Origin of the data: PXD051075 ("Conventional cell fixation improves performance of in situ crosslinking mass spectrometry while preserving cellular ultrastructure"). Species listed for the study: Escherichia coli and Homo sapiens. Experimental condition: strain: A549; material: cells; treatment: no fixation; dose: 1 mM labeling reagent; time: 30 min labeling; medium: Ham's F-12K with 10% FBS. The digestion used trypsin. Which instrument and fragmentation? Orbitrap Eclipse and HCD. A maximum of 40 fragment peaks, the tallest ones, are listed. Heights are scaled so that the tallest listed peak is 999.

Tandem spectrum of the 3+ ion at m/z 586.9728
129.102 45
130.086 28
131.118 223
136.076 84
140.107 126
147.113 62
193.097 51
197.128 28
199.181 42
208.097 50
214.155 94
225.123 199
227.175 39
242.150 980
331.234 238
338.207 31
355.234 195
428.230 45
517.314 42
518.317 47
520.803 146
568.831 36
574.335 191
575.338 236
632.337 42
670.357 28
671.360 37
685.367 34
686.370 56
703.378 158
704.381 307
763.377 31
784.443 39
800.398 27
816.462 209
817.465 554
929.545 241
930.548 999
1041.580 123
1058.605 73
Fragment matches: y1 at 147.113; y6 at 704.381; y1-18 at 129.102; y1-17 at 130.086; y6-18 at 686.370; a2 at 193.097; immonium Y at 136.076
First choice: GYISPYFINTSK[Propionyl]GQK
Probability correct: 0.35
Lower-ranked matches: QAGPASVPLRTEEEFK (prob. 0.10)
More than one peptide fits the precursor and some of the fragments.
Precursor neutral mass: 1757.897 Da